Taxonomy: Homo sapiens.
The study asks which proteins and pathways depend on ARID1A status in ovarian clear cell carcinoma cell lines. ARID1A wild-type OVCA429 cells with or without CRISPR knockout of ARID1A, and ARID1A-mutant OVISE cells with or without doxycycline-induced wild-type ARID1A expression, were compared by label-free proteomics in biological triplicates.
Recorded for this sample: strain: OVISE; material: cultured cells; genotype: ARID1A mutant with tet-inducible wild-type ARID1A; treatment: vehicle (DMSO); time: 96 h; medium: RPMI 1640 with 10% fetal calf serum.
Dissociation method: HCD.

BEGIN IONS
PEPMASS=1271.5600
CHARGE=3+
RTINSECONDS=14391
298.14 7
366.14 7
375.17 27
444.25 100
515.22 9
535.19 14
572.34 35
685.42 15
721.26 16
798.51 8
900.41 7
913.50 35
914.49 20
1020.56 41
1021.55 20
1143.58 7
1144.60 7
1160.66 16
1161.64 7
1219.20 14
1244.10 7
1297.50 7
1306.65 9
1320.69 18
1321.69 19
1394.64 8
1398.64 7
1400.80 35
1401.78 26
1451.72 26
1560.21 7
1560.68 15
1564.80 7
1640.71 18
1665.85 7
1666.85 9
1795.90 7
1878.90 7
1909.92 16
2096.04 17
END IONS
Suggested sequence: SAPNYC[Carbamidomethyl]GEFDN[Deamidated]AGAMMSVDETLMC[Carbamidomethyl]SFQILKPAEK [0.80]; SAPNYC[Carbamidomethyl]GEFDNAGAMMSVDETLMC[Carbamidomethyl]SFQILKPAEK isolated at M+1 [0.05]
Fragment assignments (top candidate): {"internal PAE": 298.14, "y4": 444.25, "b5-H2O": 515.22, "y5": 572.34, "y6": 685.42, "internal PNYC[Carbamidomethyl]GE": 721.26, "y7": 798.51, "y10": 1160.66, "y11": 1320.69, "y12": 1451.72, "y28²⁺": 1560.68, "y13": 1564.80, "y29²⁺": 1640.71, "y14": 1665.85, "y14 iso1": 1666.85, "y16": 1909.92, "y18": 2096.04}